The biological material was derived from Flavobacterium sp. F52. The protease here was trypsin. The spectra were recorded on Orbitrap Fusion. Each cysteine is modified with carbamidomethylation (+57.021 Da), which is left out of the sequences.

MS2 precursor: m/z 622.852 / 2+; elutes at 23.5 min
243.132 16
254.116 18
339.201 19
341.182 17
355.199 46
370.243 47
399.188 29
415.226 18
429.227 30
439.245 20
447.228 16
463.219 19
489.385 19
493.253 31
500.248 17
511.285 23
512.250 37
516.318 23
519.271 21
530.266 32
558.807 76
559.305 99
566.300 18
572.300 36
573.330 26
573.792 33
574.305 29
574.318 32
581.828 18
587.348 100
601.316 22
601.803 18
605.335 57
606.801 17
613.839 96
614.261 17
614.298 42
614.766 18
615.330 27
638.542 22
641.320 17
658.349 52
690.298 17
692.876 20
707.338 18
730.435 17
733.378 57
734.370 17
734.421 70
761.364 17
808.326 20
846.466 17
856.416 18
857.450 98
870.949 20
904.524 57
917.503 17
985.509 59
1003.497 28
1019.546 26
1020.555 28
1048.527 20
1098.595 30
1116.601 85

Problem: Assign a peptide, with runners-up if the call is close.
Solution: KPDGLFAQQLK - near certain, 99%

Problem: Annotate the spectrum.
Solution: {"y4": 516.318, "y5": 587.348, "y6": 734.421, "y8": 904.524, "y9": 1019.546, "y10": 1116.601, "y10 2+": 558.807, "b3": 341.182, "b5": 511.285, "b6": 658.349, "b8": 857.450, "b8 2+": 429.227, "b9": 985.509, "b9 2+": 493.253, "b10": 1098.595, "y3-H2O": 370.243, "b6-NH3": 641.320, "prec-H2O 2+": 613.839, "y10 2+ iso1": 559.305, "y9 iso1": 1020.555}
Likely interfering peptide: TPEALEAVSTAR/2 at m/z 622.82, with b4 399.188, y7 733.378, y8 846.466, y9 917.503